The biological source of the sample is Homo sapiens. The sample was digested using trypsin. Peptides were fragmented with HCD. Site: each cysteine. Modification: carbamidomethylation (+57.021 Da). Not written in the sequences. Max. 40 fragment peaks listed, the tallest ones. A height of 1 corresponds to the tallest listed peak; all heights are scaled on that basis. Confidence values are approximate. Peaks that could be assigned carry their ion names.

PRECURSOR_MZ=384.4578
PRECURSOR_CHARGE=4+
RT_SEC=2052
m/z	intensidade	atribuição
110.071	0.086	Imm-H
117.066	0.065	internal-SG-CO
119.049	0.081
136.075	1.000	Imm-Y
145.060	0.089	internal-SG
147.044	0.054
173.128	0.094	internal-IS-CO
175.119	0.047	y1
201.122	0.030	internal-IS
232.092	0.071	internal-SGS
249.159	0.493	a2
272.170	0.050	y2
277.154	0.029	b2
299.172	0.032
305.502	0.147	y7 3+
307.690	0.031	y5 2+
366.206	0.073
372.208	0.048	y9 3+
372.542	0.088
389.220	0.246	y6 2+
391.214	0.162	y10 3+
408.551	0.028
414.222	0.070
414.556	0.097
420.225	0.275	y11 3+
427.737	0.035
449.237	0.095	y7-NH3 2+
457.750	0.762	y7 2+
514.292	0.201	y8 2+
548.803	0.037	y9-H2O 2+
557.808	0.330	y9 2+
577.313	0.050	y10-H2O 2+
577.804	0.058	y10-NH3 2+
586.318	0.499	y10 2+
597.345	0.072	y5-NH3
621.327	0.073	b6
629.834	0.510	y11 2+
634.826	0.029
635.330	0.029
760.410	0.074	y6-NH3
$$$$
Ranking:
- YISGSIHYSRVPR	firm, 99%
Modified residues: none; Formula: C69H107N21O19; Share of listed intensity explained: 90%; Bonds covered: 9 of 12; From protein: Beta-galactosidase (GLB1, P16278); Protein positions: 50-62